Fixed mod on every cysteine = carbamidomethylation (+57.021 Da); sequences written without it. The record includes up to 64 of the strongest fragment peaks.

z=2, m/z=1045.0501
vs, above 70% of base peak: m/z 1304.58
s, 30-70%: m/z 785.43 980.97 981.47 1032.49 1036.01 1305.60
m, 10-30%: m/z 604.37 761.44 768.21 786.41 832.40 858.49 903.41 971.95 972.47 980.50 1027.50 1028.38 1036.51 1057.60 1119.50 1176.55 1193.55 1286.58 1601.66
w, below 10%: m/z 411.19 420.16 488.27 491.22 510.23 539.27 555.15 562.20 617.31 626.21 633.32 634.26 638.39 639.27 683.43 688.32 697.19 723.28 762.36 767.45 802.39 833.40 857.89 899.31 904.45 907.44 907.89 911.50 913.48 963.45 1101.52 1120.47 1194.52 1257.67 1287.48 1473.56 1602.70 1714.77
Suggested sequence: EIYRAQAAESGKPAEIVEK (prob. 0.99)
PTMs: none
Chemical formula: C91H149N25O31
Calculated mass: 2088.0851 Da
Mass error: +0.2 ppm
Matched intensity: 62%
Bonds covered: 15 of 18
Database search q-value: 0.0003
Neutral mass: 2088.086 Da
Order taken from the database: I2-R4, E18-K19
Ions assigned: b12 at 1304.58, y7 at 785.43, b12 13C at 1305.60, y18^2 at 980.97, b9 at 1032.49, parent-H2O^2 at 1036.01, y7 13C at 786.41, b8 at 903.41, b11 at 1176.55, b15 at 1601.66, b12-H2O at 1286.58, b6 at 761.44, b7 at 832.40, b10 at 1119.50, y10 at 1057.60, b17^2 at 907.44, b16 at 1714.77, b15 13C at 1602.70, b8 13C at 904.45, y4 at 488.27, y7-H2O at 767.45, b4 at 562.20, b6 13C at 762.36, y8 at 913.48, y6 at 688.32, b12-H2O 13C at 1287.48, y5 at 617.31, y12 at 1257.67, b10-H2O at 1101.52, b10 13C at 1120.47, b16^2 at 857.89, b7 13C at 833.40, b5 at 633.32

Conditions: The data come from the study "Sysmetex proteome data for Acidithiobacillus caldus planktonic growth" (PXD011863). organism=Acidithiobacillus caldus. The sample: material: planktonic cells. Proteins were digested with trypsin. The instrument used was LTQ Orbitrap Elite. Fragment masses are of low resolution, good to about 0.5 m/z.